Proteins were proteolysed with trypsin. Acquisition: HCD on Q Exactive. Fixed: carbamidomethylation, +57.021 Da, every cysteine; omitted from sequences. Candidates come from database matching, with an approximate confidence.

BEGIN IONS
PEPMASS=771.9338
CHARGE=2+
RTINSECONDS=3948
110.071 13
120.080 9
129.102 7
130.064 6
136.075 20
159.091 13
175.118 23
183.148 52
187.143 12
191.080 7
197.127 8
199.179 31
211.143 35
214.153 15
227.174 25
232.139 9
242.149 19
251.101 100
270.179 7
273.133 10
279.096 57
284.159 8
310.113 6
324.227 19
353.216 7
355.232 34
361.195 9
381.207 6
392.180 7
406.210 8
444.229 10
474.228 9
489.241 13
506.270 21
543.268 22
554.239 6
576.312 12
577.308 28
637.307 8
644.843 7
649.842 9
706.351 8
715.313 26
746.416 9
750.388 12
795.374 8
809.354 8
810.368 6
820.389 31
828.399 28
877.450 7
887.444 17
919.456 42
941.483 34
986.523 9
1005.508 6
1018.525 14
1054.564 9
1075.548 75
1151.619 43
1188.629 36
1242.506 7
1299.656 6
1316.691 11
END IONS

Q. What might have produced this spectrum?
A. {"ILQIGVVNEAPFSR": "high"}

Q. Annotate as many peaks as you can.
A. 175.12 = y1, 506.27 = y4, 577.31 = y5, 706.35 = y6, 820.39 = y7, 919.46 = y8, 1018.53 = y9, 1075.55 = y10, 1188.63 = y11, 1316.69 = y12, 227.17 = b2, 355.23 = b3, 489.24 = y4-NH3, 1299.66 = y12-NH3, 649.84 = y12-H2O++, 199.18 = a2, 270.18 = int. IGV, 120.08 = Imm-F